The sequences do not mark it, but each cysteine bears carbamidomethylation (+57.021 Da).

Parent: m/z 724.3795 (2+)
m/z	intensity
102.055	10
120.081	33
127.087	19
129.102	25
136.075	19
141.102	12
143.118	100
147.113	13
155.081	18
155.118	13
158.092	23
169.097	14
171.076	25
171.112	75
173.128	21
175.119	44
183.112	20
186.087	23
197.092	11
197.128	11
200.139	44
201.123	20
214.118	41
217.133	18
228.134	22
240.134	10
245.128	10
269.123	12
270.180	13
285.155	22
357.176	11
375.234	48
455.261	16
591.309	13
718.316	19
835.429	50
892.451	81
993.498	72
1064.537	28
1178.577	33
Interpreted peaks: imm F 120.08; GP-28 internal 127.09; a2 143.12; GP internal 155.08; y1-17 158.09; b2 171.11; SI-28 internal 173.13; y1 175.12; SI-18 internal 183.11; NA internal 186.09; SI internal 201.12; VN internal 214.12; PF-28 internal 217.13; PF internal 245.13; b3 270.18; VNA internal 285.16; y3 375.23; b5 455.26; y5 591.31; y7 835.43; y8 892.45; y9 993.50; y10 1064.54; y11 1178.58
Sequence: AVVNATGPFTDSIR 99%
Mods: none; Formula: C63H102N18O21; Theoretical neutral mass: 1446.7467 Da; Precursor error: -1.5 ppm; Share of listed intensity explained: 76%; Neutral mass: 1446.744 Da

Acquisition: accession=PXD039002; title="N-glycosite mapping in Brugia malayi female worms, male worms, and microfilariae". This one is from Brugia malayi. Sample details: material: microfilariae; time: microfilariae; treatment: PNGase F deglycosylation in 18O water; extract: total tryptic peptides (no enrichment). Proteolysis: trypsin. Acquisition details: instrument Q Exactive, fragmentation HCD.